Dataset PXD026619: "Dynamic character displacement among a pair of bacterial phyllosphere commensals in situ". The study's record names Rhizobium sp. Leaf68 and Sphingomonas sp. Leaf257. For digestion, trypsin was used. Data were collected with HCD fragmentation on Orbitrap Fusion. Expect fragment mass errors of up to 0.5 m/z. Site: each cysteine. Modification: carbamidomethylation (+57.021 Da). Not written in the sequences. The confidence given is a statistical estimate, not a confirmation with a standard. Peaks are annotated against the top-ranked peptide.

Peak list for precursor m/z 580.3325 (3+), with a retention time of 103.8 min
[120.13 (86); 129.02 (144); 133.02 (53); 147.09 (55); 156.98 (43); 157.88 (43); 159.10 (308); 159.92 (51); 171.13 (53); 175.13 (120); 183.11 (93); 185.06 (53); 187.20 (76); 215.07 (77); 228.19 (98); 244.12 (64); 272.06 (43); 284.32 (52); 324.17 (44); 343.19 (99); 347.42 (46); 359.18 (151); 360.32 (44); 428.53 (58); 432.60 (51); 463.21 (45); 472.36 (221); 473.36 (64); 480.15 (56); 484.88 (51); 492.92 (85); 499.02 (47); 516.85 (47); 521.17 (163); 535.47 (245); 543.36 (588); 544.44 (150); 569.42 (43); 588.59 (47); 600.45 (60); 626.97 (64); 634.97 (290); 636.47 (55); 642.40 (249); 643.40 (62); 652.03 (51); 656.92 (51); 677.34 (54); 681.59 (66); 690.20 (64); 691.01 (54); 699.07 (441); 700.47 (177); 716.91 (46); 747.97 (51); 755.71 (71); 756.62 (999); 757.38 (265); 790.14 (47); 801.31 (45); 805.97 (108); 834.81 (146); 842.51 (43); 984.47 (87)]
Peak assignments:
175.13	y1 +R
359.18	y3 +LA
472.36	y4 +L
543.36	y5 +A
642.40	y6 +V
521.17	y9++ +REL
634.97	y11++ +LD
699.07	y12++ +Q
756.62	y13++ +D
805.97	y14++ +V
834.81	y15++ +G
129.02	b2 +AG
343.19	b4 +VD
984.47	b9
492.92	b9++
228.19	b3 or y2-H2O
360.32	y3 isotope
473.36	y4 isotope
544.44	y5 isotope
643.40	y6 isotope
Match: AGVDQLDRELVALLAR (almost certain, 99%)
Elemental formula: C75H131N23O24 | Monoisotopic mass: 1737.9737 Da